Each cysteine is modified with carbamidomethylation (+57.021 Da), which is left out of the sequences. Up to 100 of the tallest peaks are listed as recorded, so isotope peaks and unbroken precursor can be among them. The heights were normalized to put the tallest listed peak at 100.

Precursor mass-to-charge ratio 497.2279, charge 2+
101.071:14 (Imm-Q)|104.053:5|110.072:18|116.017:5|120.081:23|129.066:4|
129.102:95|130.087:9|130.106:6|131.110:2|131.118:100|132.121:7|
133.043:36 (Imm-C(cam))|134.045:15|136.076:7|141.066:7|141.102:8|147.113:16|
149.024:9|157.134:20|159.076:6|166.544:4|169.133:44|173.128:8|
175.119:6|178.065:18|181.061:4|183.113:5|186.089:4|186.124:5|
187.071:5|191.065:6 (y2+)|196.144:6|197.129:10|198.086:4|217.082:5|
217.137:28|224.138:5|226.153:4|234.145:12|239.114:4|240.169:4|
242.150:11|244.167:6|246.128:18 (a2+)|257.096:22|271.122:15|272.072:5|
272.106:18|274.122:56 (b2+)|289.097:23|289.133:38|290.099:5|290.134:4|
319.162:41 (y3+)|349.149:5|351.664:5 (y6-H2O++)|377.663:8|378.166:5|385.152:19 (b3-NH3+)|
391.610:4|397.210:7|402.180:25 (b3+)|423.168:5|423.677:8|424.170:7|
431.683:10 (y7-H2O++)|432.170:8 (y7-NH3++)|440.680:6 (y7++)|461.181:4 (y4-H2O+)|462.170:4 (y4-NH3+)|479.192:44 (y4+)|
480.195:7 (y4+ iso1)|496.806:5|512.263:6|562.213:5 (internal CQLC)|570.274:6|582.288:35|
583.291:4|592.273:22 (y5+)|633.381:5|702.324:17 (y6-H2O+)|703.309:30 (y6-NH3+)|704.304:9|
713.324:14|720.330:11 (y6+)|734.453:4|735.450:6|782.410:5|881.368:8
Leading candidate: LCQLCKGD
Confidence in the match: 99%
Mods: only the fixed ones
Theoretical neutral mass: 992.4419 Da
Mass error: -0.7 ppm
Matched intensity: 31%
Cleavages seen: 6 of 7
Peptide ends: one end was not made by the enzyme

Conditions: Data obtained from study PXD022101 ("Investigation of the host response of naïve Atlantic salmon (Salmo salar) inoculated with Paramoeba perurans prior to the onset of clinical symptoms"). Sample organism: Salmo salar. Recorded for this sample: material: blood serum. Proteins were digested with trypsin. Fragmentation was carried out by HCD, with Q Exactive as the instrument.